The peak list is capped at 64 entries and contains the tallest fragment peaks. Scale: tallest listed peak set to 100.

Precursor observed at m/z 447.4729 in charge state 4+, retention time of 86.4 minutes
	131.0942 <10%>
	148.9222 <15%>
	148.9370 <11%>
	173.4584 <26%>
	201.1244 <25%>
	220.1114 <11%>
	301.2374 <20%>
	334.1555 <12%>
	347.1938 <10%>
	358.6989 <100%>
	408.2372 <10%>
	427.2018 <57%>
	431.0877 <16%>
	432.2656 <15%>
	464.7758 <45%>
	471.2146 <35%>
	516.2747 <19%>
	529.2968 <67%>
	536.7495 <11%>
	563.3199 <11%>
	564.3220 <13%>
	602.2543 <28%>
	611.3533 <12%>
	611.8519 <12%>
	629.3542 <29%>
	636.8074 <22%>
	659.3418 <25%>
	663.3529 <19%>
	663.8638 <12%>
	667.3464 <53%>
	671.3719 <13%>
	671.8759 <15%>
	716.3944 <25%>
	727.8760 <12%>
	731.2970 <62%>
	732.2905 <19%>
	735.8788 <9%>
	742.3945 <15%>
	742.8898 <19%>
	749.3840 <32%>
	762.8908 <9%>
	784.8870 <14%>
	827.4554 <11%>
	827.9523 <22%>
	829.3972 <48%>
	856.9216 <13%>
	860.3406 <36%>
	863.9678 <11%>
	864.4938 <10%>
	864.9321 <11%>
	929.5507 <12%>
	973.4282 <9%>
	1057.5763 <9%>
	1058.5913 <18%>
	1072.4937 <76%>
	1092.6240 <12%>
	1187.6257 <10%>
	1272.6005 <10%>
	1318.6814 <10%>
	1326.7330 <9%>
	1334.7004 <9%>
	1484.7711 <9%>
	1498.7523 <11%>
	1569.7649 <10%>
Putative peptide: AMNHMEELVSLKPC[Carbamidomethyl]K 0.99
Error: +2.7 ppm
Explained intensity: 58%
Species: Mus musculus
Neutral mass: 1785.862 Da
Peak labels: z1+ +K 131.0942, z4+ +KPC[Carbamidomethyl] 516.2747, z5+ +L 629.3542, z6+ +S 716.3944, z6++ 358.6989, z7++ +V 408.2372, z8++ +L 464.7758, z9+ +E 1057.5763, z9++ 529.2968, z11++ +ME 659.3418, z12++ +H 727.8760, z13++ +N 784.8870, c2+ +AM 220.1114, c3+ +N 334.1555, c4+ +H 471.2146, c5+ +M 602.2543, c6+ +E 731.2970, c7+ +E 860.3406, c8+ +L 973.4282, c9+ +V 1072.4937, c9++ 536.7495, c11+ +SL 1272.6005, c11++ 636.8074, c13++ +KP 749.3840, c14++ +C[Carbamidomethyl] 829.3972, z8+H+ 929.5507, z9+H+ 1058.5913, z11+H+ 1318.6814

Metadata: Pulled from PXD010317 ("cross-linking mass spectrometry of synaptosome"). Species: Mus musculus. The sample: run type: fraction series; strain: C57BL/6; material: cerebellum; extract: synaptosome fraction; treatment: DSSO cross-linking; fraction: SCX fraction 19. The protease here was trypsin. MS instrument: LTQ Orbitrap Elite | fragmentation: ETD.